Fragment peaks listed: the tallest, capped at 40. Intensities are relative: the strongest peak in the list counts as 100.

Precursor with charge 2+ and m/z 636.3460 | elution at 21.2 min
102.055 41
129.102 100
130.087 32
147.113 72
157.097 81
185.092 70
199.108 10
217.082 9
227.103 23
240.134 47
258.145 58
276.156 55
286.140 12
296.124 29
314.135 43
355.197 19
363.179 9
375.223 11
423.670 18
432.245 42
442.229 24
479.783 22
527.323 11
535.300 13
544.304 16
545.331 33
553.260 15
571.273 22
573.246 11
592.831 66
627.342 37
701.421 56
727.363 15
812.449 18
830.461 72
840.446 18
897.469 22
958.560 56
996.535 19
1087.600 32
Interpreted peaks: 147.11: y1 +K | 276.16: y2 +E | 375.22: y3 +V | 432.25: y4 +G | 545.33: y5 +L | 701.42: y7 +GV | 830.46: y8 +E | 958.56: y9 +K | 479.78: y9^2 | 1087.60: y10 +E | 544.30: y10^2 | 592.83: y11^2 +P | 185.09: b2 +SP | 314.14: b3 +E | 442.23: b4 +K | 571.27: b5 +E | 727.36: b7 +GV | 840.45: b8 +L | 897.47: b9 +G | 996.54: b10 +V | 129.10: y1-H2O | 130.09: y1-NH3 | 258.15: y2-H2O | 527.32: y5-H2O | 812.45: y8-H2O | 535.30: y10-H2O^2 | 296.12: b3-H2O | 553.26: b5-H2O | 157.10: a2 | 286.14: a3 | 627.34: precursor-H2O^2 | 199.11: internal PE-CO | 227.10: internal PE | 355.20: internal PEK | 102.06: immonium E
Putative peptide: SPEKEGVLGVEK (0.99)
Formula: C55H94N14O20 | Mass error: +0.4 ppm | Matched intensity: 93% | Bonds covered: 10 of 11 | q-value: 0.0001 | Observed mass: 1270.677 Da

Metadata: The sample analysed here came from Mus musculus. Experimental condition: strain: B16F10; material: cells; genotype: stable expression of TurboID-MFN2; extract: streptavidin pull-down of biotinylated proteins. Digest: trypsin. Instrument = Q Exactive; fragmentation = HCD.